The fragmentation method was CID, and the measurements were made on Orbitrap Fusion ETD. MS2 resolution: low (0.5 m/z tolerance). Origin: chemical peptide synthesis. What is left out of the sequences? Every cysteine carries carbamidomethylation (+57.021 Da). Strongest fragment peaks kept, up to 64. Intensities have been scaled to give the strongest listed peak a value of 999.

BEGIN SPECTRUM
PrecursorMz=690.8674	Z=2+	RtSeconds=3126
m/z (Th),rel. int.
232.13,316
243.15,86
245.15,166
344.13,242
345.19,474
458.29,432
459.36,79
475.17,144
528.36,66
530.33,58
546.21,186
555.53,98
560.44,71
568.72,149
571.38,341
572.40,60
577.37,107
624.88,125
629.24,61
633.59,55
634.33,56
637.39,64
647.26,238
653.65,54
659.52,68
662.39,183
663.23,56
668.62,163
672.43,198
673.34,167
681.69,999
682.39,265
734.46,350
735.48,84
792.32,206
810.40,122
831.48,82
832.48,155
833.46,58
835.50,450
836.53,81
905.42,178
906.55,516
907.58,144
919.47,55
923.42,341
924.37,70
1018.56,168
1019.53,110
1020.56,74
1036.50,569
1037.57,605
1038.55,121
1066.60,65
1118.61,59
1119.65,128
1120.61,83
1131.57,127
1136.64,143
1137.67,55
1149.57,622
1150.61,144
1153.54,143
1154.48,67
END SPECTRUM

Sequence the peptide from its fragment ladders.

The precursor, m/z 690.8674 with charge state 2+, has neutral mass 1379.720 Da.

We read the y series from the C-terminus, starting from water plus a proton (19.018):
y2 232.13: +213.11 = maybe G + R, or N + V; order not shown
y3 345.19: +113.06 = L/I
y4 458.29: +113.10 = L/I
y5 571.38: +113.09 = L/I
y6 734.46: +163.08 = Y
y7 835.50: +101.04 = T
y8 906.55: +71.05 = A
y9 1037.57: +131.02 = M
y10 1136.64: +99.07 = V
Intact peptide (MH+) less the final y ion: 244.09 = maybe D + E, or F + P, or L/I + M, or M(+15.99) + P; order not shown

b ladder from the N-terminus, baseline proton = 1.007:
b2 245.15: +244.14 = maybe D + E, or F + P, or L/I + M, or M(+15.99) + P; order not shown
b3 344.13: +98.98 = V
b4 475.17: +131.04 = M
b5 546.21: +71.04 = A
b6 647.26: +101.05 = T
b7 810.40: +163.14 = Y
b8 923.42: +113.02 = L/I
b9 1036.50: +113.08 = L/I
b10 1149.57: +113.07 = L/I
End of the b ladder to MH+ - H2O: 213.15 = maybe G + R, or N + V; order not shown

The steps fix {244.14}VMATYLLL{213.11}, where a mass stands for residues that they leave open. Read L as L or I.

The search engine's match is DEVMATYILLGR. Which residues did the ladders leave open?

244.14 = DE (calculated 244.070)
213.11 = GR (calculated 213.123)
The peptide's calculated mass is 1379.712 Da.

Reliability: 99%
Fragment ions: 681.69 -> precursor-H2O++; 1149.57 -> b10; 1037.57 -> y9; 1036.50 -> b9; 906.55 -> y8; 345.19 -> y3; 835.50 -> y7; 458.29 -> y4; 734.46 -> y6; 571.38 -> y5; 923.42 -> b8; 232.13 -> y2; 344.13 -> b3; 647.26 -> b6; 792.32 -> b7-H2O; 546.21 -> b5; 905.42 -> b8-H2O; 1018.56 -> b9-H2O; 245.15 -> b2; 568.72 -> y10++; 907.58 -> y8 M+1; 475.17 -> b4; 1150.61 -> b10 M+1; 1136.64 -> y10; 1119.65 -> y10-NH3; 1131.57 -> b10-H2O; 810.40 -> b7; 1038.55 -> y9 M+1; 735.48 -> y6 M+1; 1120.61 -> y10-NH3 M+1; 836.53 -> y7 M+1; 459.36 -> y4 M+1; 924.37 -> b8 M+1; 629.24 -> b6-H2O; 572.40 -> y5 M+1; 1118.61 -> y10-H2O; 1137.67 -> y10 M+1; 633.59 -> y11++